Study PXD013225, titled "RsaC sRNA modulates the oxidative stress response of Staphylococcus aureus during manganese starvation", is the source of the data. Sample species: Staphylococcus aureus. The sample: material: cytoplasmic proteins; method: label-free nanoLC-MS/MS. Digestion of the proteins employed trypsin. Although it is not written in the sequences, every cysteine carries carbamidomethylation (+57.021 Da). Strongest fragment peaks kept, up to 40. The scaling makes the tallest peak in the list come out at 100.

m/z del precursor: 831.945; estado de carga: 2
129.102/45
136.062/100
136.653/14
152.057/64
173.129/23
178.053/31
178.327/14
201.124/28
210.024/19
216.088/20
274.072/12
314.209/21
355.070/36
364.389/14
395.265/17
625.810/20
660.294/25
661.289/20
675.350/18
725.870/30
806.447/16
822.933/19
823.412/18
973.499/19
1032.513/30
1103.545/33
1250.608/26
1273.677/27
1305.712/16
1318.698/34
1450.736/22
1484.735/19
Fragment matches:
1032.513,y9
1103.545,y10
1250.608,y11
625.810,y11++
675.350,y12++
1450.736,y13
725.870,y13++
314.209,b3
395.265,b4-H2O
822.933,parent-H2O++
Assignment: LVTVFAGQDKEATQR
Posterior probability: 0.90
Other candidates: none found
Calculated mass: 1661.8737 Da
Backbone bonds with an ion: 5 of 14
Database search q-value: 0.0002
Protein: Bacilliredoxin SAV1514 (SAV1514, Q99TX9)
Order not shown by the fragments: L1-V2, G7-R15